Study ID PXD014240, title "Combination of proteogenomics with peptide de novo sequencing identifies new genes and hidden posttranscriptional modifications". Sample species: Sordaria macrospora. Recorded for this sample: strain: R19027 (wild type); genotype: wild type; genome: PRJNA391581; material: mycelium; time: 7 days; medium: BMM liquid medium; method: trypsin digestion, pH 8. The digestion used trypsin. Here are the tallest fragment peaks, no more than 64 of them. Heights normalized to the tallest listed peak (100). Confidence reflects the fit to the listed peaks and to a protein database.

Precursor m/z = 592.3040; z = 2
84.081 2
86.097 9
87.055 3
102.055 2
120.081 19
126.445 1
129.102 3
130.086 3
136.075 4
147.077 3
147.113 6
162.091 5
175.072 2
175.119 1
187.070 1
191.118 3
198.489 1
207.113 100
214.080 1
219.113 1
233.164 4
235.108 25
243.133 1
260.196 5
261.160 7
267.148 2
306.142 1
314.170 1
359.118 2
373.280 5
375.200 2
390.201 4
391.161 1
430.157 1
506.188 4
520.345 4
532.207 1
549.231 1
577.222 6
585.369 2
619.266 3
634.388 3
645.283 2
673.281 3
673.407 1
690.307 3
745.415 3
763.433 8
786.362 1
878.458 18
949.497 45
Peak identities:
- immonium K-NH3, 84.081
- immonium L/I, 86.097
- immonium N, 87.055
- immonium E, 102.055
- immonium F, 120.081
- y1-H2O, 129.102
- y1-NH3, 130.086
- y1, 147.113
- internal AD, 187.070
- internal FA-CO, 191.118
- a2, 207.113
- internal FA, 219.113
- internal FL-CO, 233.164
- b2, 235.108
- y2, 260.196
- internal FL, 261.160
- b3, 306.142
- internal DEN, 359.118
- y3, 373.280
- internal NFL, 375.200
- internal ENF, 391.161
- internal ADEN, 430.157
- internal DENF, 506.188
- y4, 520.345
- b5-H2O, 532.207
- y5, 634.388
- y6-H2O, 745.415
- y6, 763.433
- y7, 878.458
- y8, 949.497
Candidates, best first:
- SFADENFLLK (99%)
Elemental formula: C55H82N12O17
Theoretical neutral mass: 1182.5921 Da
Precursor mass error: +1.1 ppm
Share of listed intensity explained: 86%
Protein: Peptidyl-prolyl cis-trans isomerase (SMACR_05748, A0A8S8ZLU3)
Organism: Sordaria macrospora
Precursor neutral mass: 1182.593 Da
Residues whose order the peaks leave open: S1-F2